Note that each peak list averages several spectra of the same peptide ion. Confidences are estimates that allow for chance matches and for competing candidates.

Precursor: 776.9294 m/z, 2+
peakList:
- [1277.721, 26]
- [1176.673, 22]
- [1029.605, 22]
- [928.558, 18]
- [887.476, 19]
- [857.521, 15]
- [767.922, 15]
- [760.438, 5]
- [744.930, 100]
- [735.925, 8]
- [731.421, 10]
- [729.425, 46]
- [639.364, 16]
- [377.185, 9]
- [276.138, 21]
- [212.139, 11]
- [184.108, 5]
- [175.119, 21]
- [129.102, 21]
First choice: M(ox)KTFTAKPETVKR - firm
Modified residues: oxidation on M1
Intensity explained: 85%
Cleavages seen: 7 of 12
Species: Escherichia coli
Residues the ladder does not order: M1-K2, P8-K12
Interpreted peaks: 175.119 (y1), 729.425 (y6), 857.521 (y7), 928.558 (y8), 1029.605 (y9), 1176.673 (y10), 1277.721 (y11), 639.364 (y11++), 276.138 (b2), 377.185 (b3), 212.139 (b2-CH4SO), 760.438 (b7-CH4SO), 744.930 (p-CH4SO++), 767.922 (p-H2O++)

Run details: Sample organism: Escherichia coli. Fragmentation was carried out by HCD.